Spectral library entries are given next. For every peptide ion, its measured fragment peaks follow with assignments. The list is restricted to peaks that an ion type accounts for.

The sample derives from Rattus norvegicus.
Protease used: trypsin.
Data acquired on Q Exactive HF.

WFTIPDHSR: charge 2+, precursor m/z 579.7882
#1 (86.097; 0.80) "immonium L/I"
#2 (110.071; 0.19) "immonium H"
#3 (120.081; 0.14) "immonium F"
#4 (159.091; 0.56) "immonium W"
#5 (175.119; 0.33) "y1+"
#6 (306.158; 0.53) "a2+"
#7 (334.153; 0.31) "b2+"
#8 (399.209; 0.60) "y3+"
#9 (417.190; 0.21) "b3-H2O+"
#10 (435.202; 0.17) "b3+"
#11 (571.273; 0.08) "parent-NH3++"
#12 (594.263; 0.08) "y5-NH3+"
#13 (611.288; 1.00) "y5+"
#14 (724.374; 0.18) "y6+"
#15 (825.417; 0.58) "y7+"
#16 (972.491; 0.16) "y8+"
Estimated confidence: almost certain

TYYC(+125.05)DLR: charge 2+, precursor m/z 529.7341
#1 (86.097; 0.56) "immonium L/I"
#2 (112.087; 0.11) "immonium R-NH3"
#3 (136.075; 1.00) "immonium Y"
#4 (158.092; 0.13) "y1-NH3+"
#5 (175.119; 0.21) "y1+"
#6 (237.122; 0.60) "a2+"
#7 (288.202; 0.34) "y2+"
#8 (631.284; 0.09) "y4+"
Estimated confidence: highly likely

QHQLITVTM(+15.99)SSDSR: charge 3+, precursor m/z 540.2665
#1 (173.128; 0.30) "internal TV-CO"
#2 (175.119; 0.31) "y1+"
#3 (201.123; 0.16) "internal TV"
#4 (248.113; 0.18) "b2-H2O+"
#5 (249.096; 0.24) "b2-NH3+"
#6 (262.150; 1.00) "y2+"
#7 (266.124; 0.20) "b2+"
#8 (377.154; 0.31) "b3-NH3+"
#9 (394.181; 0.21) "b3+"
#10 (464.208; 0.18) "y4+"
#11 (489.254; 0.22) "b4-H2O+"
#12 (490.242; 0.35) "b4-NH3+"
#13 (507.263; 0.28) "b4+"
#14 (551.240; 0.69) "y5+"
#15 (602.336; 0.13) "b5-H2O+"
#16 (603.323; 0.13) "b5-NH3+"
#17 (620.344; 0.14) "b5+"
#18 (634.276; 0.35) "y6-CH4SO+"
#19 (698.273; 0.32) "y6+"
#20 (703.390; 0.25) "b6-H2O+"
#21 (721.394; 0.12) "b6+"
#22 (735.324; 0.52) "y7-CH4SO+"
#23 (799.321; 0.37) "y7+"
Estimated confidence: almost certain

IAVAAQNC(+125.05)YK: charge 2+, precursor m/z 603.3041
#1 (84.045; 0.05) "immonium Q-NH3"
#2 (84.081; 0.18) "immonium K-NH3"
#3 (86.097; 0.98) "immonium L/I"
#4 (101.071; 0.09) "immonium Q"
#5 (129.102; 0.59) "y1-H2O+"
#6 (130.086; 0.08) "y1-NH3+"
#7 (136.076; 0.08) "immonium Y"
#8 (143.118; 0.20) "internal AV-CO"
#9 (147.113; 0.17) "y1+"
#10 (157.133; 0.54) "a2+"
#11 (171.113; 0.20) "internal AV"
#12 (185.128; 1.00) "b2+"
#13 (200.103; 0.10) "internal AQ"
#14 (242.149; 0.07) "internal AVA"
#15 (284.197; 0.18) "b3+"
#16 (310.175; 0.05) "y2+"
#17 (538.233; 0.12) "y3+"
#18 (635.246; 0.05) "y4-NH3+"
#19 (652.275; 0.14) "y4+"
#20 (763.305; 0.08) "y5-NH3+"
#21 (780.331; 0.11) "y5+"
#22 (851.370; 0.36) "y6+"
#23 (922.407; 0.49) "y7+"
#24 (1021.475; 0.25) "y8+"
#25 (1092.510; 0.15) "y9+"
Estimated confidence: almost certain

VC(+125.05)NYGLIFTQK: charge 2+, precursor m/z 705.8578
#1 (101.072; 0.14) "immonium Q"
#2 (120.081; 0.30) "immonium F"
#3 (129.102; 0.29) "y1-H2O+"
#4 (130.086; 0.10) "y1-NH3+"
#5 (136.075; 0.36) "immonium Y"
#6 (147.112; 0.23) "y1+"
#7 (230.113; 0.11) "internal TQ"
#8 (250.119; 0.26) "internal NY-CO"
#9 (257.160; 0.12) "y2-H2O+"
#10 (258.144; 0.25) "y2-NH3+"
#11 (275.171; 0.25) "y2+"
#12 (278.113; 0.12) "internal NY"
#13 (284.196; 0.15) "internal GLI"
#14 (300.137; 1.00) "a2+"
#15 (328.131; 0.63) "b2+"
#16 (335.134; 0.18) "internal NYG"
#17 (343.106; 0.50) "internal C(+125.05)N"
#18 (376.218; 0.58) "y3+"
#19 (442.174; 0.23) "b3+"
#20 (448.220; 0.20) "internal NYGL"
#21 (505.274; 0.14) "y4-H2O+"
#22 (523.286; 0.71) "y4+"
#23 (636.372; 0.42) "y5+"
#24 (749.455; 0.18) "y6+"
#25 (806.476; 0.78) "y7+"
#26 (969.539; 0.34) "y8+"
#27 (1066.554; 0.13) "y9-NH3+"
#28 (1083.583; 0.43) "y9+"
#29 (1311.633; 0.12) "y10+"
Estimated confidence: almost certain

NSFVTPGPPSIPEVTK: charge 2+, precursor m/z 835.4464
#1 (120.081; 0.64) "immonium F"
#2 (129.102; 0.18) "y1-H2O+"
#3 (147.113; 0.08) "y1+"
#4 (173.128; 0.10) "internal VT-CO"
#5 (201.123; 0.21) "internal VT"
#6 (202.082; 0.21) "b2+"
#7 (247.143; 0.08) "internal FV"
#8 (321.156; 0.10) "a3+"
#9 (331.139; 0.20) "b3-H2O+"
#10 (348.191; 0.10) "internal FVT"
#11 (349.150; 0.85) "b3+"
#12 (448.218; 0.18) "b4+"
#13 (484.277; 0.14) "y9++"
#14 (561.320; 0.11) "y11++"
#15 (573.324; 0.69) "y5+"
#16 (870.495; 0.10) "y8+"
#17 (967.547; 0.34) "y9+"
#18 (1024.570; 0.21) "y10+"
#19 (1121.618; 1.00) "y11+"
#20 (1222.671; 0.19) "y12+"
Estimated confidence: almost certain